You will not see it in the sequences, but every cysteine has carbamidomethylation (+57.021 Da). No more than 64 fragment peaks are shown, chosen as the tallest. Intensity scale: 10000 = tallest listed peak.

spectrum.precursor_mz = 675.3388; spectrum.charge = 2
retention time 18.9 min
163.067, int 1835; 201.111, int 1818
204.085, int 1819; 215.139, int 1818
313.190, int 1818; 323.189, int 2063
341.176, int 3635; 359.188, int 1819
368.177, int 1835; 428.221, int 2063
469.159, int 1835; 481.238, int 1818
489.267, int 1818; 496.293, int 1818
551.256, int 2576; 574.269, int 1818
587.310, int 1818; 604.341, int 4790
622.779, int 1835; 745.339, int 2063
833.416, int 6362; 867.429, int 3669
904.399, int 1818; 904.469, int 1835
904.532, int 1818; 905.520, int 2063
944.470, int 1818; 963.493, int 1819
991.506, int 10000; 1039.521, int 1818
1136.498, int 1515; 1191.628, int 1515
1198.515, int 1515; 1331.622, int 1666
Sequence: GTSLSASAASLQEK, probability 90%
Modifications: none
Formula: C55H96N16O23
Precursor error: -15.1 ppm
Matched intensity: 41%
Backbone bonds with an ion: 5 of 13
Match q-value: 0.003
Stretches of unproven order: G1-T2, S3-L4, A6-A9, L11-K14
Interpreted peaks:
ion	m/z
b4-18	341.176
b4	359.188
b5-18	428.221
y5-17	587.310
y5	604.341
b10	833.416
y9	904.469
y10	991.506
y12	1191.628

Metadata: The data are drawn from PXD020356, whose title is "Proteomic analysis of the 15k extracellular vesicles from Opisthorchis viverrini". Organism: Opisthorchis viverrini. Recorded for this sample: material: extracellular vesicles pelleting at 15,000 g (microvesicles); extract: EV cargo (luminal) proteins. The protease here was trypsin. Tandem mass spectra were obtained on TripleTOF 6600.